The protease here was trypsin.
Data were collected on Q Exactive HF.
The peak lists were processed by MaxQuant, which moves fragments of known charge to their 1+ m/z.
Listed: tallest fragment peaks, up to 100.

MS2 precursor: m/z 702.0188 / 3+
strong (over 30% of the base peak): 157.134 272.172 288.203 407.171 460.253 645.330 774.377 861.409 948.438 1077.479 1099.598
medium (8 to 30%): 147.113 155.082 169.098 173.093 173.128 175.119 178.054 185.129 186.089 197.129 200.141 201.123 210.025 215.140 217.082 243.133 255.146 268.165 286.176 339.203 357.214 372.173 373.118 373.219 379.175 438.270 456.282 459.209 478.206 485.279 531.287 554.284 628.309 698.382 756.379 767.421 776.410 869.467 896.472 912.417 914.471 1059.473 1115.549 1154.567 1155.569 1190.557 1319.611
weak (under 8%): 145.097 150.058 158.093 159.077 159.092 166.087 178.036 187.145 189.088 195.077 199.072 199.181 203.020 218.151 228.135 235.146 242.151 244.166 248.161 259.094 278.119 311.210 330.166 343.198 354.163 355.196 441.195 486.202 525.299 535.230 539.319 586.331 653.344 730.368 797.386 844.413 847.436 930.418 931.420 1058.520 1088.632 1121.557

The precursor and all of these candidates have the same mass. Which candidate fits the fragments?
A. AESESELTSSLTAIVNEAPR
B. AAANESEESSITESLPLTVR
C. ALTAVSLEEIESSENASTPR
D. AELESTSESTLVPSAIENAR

C
Matched fragment ions of the b and y series: 3 for A, 1 for B, 17 for C and 1 for D.

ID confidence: high
Explained peaks: 948.438 (y9), 1077.479 (y10), 645.330 (y6), 861.409 (y8), 157.134 (a2), 460.253 (y4), 272.172 (y2), 774.377 (y7), 1059.473 (y10-H2O), 531.287 (y5), 185.129 (b2), 268.165 (b3-H2O), 175.119 (y1), 339.203 (b4-H2O), 896.472 (b9-H2O), 215.140 (int. LT), 373.219 (y3), 286.176 (b3), 1190.557 (y11), 201.123 (int. SL), 459.209 (int. SLEE), 243.133 (int. LE), 357.214 (b4), 914.471 (b9), 767.421 (b8-H2O), 173.128 (int. SL-CO), 255.146 (y2-NH3), 379.175 (y7-NH3 2+), 173.093 (int. TA), 155.082 (int. TA-H2O), 456.282 (b5), 1319.611 (y12), 197.129 (int. LT-H2O), 186.089 (int. NA), 438.270 (b5-H2O), 217.082 (int. ES), 628.309 (y6-NH3), 259.094 (int. EE), 525.299 (b6-H2O), 931.420 (y9-NH3), 330.166 (int. SLE), 189.088 (int. ST), 199.072 (int. ES-H2O), 145.097 (int. TA-CO), 930.418 (y9-H2O), 158.093 (y1-NH3), 159.077 (int. AS), 187.145 (int. LT-CO)